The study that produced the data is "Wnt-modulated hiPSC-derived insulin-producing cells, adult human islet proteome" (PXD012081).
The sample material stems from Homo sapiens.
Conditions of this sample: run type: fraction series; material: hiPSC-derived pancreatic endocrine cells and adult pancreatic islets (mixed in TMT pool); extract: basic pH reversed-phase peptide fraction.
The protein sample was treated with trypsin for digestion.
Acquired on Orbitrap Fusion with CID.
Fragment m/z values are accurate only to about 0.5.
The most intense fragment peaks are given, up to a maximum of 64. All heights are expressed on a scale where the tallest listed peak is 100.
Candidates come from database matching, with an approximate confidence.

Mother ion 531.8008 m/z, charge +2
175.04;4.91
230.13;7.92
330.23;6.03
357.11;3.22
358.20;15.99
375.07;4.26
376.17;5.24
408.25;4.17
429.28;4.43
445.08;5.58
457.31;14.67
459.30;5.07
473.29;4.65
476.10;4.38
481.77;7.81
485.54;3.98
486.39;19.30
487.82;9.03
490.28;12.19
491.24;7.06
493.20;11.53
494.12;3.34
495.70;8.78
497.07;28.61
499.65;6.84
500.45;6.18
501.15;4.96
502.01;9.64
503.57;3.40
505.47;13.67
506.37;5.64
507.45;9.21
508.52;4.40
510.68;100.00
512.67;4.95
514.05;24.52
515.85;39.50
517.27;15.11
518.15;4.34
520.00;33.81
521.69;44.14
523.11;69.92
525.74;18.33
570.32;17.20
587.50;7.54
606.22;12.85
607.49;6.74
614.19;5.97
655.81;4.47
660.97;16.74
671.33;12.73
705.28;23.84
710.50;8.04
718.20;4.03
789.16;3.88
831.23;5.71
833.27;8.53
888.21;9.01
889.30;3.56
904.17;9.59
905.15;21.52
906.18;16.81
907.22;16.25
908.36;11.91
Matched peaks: 175.04 (y1) | 493.20 (y4) | 606.22 (y5) | 705.28 (y6) | 358.20 (b1) | 457.31 (b2) | 570.32 (b3) | 671.33 (b4) | 375.07 (y3-NH3) | 476.10 (y4-NH3) | 330.23 (a1) | 429.28 (a2) | 523.11 (p-H2O²⁺) | 494.12 (y4+i)
First choice: [TMT6plex]-QVLTC[Carbamidomethyl]GR - very high
Modified residues: a TMT 6/10/11-plex tag on the N-terminus and carbamidomethylation on C5; Elemental formula: C41[13C]4H80N13[15N]O13S; Calculated monoisotopic mass: 1061.5855 Da; Mass error: +1.5 ppm; Matched intensity: 24%; Taxon: Homo sapiens; Stretches of unproven order: C5-G6